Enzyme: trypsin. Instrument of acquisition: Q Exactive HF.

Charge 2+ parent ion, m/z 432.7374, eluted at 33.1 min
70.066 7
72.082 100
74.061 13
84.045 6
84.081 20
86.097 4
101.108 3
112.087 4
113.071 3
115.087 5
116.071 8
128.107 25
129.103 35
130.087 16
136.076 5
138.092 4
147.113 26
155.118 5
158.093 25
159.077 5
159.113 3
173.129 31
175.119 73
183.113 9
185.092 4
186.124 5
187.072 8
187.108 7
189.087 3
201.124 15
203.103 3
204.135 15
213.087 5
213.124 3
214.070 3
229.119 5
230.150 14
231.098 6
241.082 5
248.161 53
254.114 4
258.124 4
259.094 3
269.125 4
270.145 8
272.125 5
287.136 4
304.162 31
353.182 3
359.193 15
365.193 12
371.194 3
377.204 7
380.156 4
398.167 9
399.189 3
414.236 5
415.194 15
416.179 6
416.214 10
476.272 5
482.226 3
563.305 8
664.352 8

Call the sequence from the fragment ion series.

Taking the precursor at m/z 432.7374 with its charge of 2+, we get a neutral mass of 863.460 Da.

From the C-terminus, the y series, with water plus one proton (19.018) as its origin:
y1 147.113: +128.095 = K
y2 248.161: +101.048 = T
y3 377.204: +129.043 = E
y4 476.272: +99.068 = V
y5 563.305: +87.033 = S
y6 664.352: +101.047 = T
Beyond the last y ion, up to the whole peptide (MH+): 200.12 = perhaps L/I + S, or T + V (order unknown)

Together the steps give [200.12]TSVETK, with each open stretch written as its mass.

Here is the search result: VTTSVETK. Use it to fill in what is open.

VT weighs 200.116, for the gap of 200.12.
Calculated mass 863.460 Da; observed 863.460 Da.

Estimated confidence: 0.99
Fragment ions:
  147.113 y1
  248.161 y2
  377.204 y3
  476.272 y4
  563.305 y5
  664.352 y6
  201.124 b2
  129.103 y1-H2O
  130.087 y1-NH3
  230.150 y2-H2O
  359.193 y3-H2O
  183.113 b2-H2O
  371.194 b4-H2O
  173.129 a2
  159.113 int(SV-CO)
  185.092 int(TT-H2O)
  187.108 int(SV)
  189.087 int(TS)
  203.103 int(TT)
  213.087 int(ET-H2O)
  229.119 int(VE)
  231.098 int(ET)
  72.082 imm V
  74.061 imm T
  84.045 imm E-H2O
  84.081 imm K-NH3
  101.108 imm K